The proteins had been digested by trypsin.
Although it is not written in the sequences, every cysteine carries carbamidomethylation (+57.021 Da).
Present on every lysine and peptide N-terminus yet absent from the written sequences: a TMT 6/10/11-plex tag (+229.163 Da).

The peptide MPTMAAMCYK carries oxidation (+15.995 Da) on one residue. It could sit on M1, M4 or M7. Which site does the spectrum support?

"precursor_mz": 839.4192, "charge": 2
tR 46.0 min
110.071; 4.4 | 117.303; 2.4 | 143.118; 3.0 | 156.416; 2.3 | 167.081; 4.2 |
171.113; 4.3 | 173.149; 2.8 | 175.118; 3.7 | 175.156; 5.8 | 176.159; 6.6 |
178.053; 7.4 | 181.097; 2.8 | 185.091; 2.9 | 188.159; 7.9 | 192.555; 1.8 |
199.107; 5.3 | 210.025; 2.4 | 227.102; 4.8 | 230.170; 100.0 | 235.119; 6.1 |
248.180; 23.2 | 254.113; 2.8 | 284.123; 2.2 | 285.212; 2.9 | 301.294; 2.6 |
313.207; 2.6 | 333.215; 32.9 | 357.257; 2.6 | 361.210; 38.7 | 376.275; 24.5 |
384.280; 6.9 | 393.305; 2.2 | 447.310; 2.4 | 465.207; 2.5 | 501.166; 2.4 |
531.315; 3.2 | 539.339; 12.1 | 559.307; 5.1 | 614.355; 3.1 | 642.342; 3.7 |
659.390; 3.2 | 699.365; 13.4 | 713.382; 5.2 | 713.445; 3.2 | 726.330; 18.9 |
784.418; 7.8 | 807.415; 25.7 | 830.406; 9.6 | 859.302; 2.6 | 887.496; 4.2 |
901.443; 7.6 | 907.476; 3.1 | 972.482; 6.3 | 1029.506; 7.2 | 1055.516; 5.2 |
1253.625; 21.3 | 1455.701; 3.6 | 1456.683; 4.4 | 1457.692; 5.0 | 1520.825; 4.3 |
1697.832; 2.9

M4 fits b1+ at 361.210 and b3+ at 559.307; the alternative, M1, fails to. Modification at M4 explains y5+ at 901.443 and y6+ at 972.482; modification at M7 does not. Result: site M4, MPTM[Oxidation]AAMCYK.

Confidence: 99%
Annotated peaks:
intact tag	230.170
a1+	333.215
b1+	361.210
y1+	376.275
a3+	531.315
y2+	539.339
b3+	559.307
b4-CH4SO+	642.342
y3+	699.365
b5-CH4SO+	713.382
b6-CH4SO+	784.418
p-CH4SO++	807.415
y4+	830.406
y5+	901.443
y6+	972.482
y7-CH4SO+	1055.516
y9-CH4SO+	1253.625